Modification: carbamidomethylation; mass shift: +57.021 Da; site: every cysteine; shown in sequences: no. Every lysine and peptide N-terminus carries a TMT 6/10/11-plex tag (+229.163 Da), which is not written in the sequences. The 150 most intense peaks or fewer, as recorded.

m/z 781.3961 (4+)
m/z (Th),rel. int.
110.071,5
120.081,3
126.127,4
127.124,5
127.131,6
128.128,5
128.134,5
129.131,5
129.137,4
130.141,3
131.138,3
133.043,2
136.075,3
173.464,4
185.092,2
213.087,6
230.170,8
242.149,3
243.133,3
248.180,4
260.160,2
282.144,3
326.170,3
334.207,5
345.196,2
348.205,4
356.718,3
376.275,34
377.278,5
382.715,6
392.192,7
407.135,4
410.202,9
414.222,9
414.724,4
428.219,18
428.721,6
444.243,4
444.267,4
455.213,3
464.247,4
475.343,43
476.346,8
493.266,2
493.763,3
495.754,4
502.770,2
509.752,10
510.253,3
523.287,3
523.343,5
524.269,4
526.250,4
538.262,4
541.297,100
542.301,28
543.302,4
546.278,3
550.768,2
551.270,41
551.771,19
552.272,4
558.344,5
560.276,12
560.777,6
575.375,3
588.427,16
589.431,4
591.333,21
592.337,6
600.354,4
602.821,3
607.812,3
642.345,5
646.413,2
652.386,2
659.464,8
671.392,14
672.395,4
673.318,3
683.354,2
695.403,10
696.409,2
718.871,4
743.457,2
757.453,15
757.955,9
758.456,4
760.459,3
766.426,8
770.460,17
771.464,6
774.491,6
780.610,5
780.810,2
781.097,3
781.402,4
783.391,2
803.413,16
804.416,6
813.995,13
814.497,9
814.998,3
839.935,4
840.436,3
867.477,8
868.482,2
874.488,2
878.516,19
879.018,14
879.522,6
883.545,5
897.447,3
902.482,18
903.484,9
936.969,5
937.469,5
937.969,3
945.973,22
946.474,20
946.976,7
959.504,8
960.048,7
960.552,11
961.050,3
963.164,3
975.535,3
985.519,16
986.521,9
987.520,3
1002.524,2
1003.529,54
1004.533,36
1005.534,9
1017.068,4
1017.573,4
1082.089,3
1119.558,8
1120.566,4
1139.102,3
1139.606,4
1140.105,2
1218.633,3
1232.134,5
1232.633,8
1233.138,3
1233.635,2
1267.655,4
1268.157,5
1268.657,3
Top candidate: LNTHCYTIPDLEAFVDHTNEFK
P(correct): 0.99
Could also be: nothing close
Modified residues: only the fixed ones | Elemental formula: C135[13C]8H214N32[15N]2O42S | Calculated mass: 3121.5585 Da | Precursor mass error: -1.0 ppm | Intensity explained: 32% | Bonds covered: 18 of 21 | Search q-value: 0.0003 | From protein: Amidohydrolase-related domain-containing protein (CTHT_0019320, G0S318) | Measured neutral mass: 3121.555 Da | Order taken from the database: L1-T3, V15-D16
Annotation: b7-H2O++ = 551.27, y1 = 376.28, y14++ = 945.97, y14++ isotope = 946.47, b7-H2O++ isotope = 551.77, b5++ = 428.22, b7++ = 560.28, b4 = 695.40, b6++ = 509.75, y5 = 867.48, y4 = 766.43, whole tag = 230.17, y14++ 2nd isotope = 946.98, b5++ isotope = 428.72, reporter ion = 127.13, b7++ isotope = 560.78, immonium H = 110.07, b3 = 558.34, reporter ion = 129.13, y14-H2O++ = 936.97, reporter ion = 128.13, reporter ion = 128.13, reporter ion = 127.12, y14-H2O++ isotope = 937.47, y2 = 523.34, y1 isotope = 377.28, reporter ion = 126.13, b7-H2O++ 2nd isotope = 552.27, reporter ion = 129.14, b4++ = 348.21, y10++ = 718.87, y12++ = 839.94, internal PDLEA = 526.25, internal PDLE = 455.21, y12++ isotope = 840.44, b8-H2O++ = 607.81, internal IPD = 326.17, reporter ion = 130.14, immonium Y = 136.08, internal PDLEAF = 673.32, y14-H2O++ 2nd isotope = 937.97, b6++ isotope = 510.25, reporter ion = 131.14, immonium F = 120.08, y8 = 1218.63, y6-H2O++ = 493.76, y13++ = 897.45, b4 isotope = 696.41, y3 = 652.39, y6++ = 502.77, y11++ = 783.39, y9++ = 683.35, y5 isotope = 868.48, immonium C(cam) = 133.04

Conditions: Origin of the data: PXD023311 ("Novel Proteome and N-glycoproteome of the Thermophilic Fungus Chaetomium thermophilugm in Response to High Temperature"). Derived from Thermochaetoides thermophila. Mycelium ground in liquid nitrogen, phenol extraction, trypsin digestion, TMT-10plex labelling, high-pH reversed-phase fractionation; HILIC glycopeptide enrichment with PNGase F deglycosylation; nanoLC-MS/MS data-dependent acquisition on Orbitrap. Conditions of this sample: strain: CGMCC 3.17990; material: mycelium; medium: CCM medium; time: 3 days growth; temperature: 30, 50 and 55 °C mixed in one TMT set; fraction: 11. The digestion used trypsin. Spectra were acquired by HCD fragmentation; the instrument was Q Exactive Plus.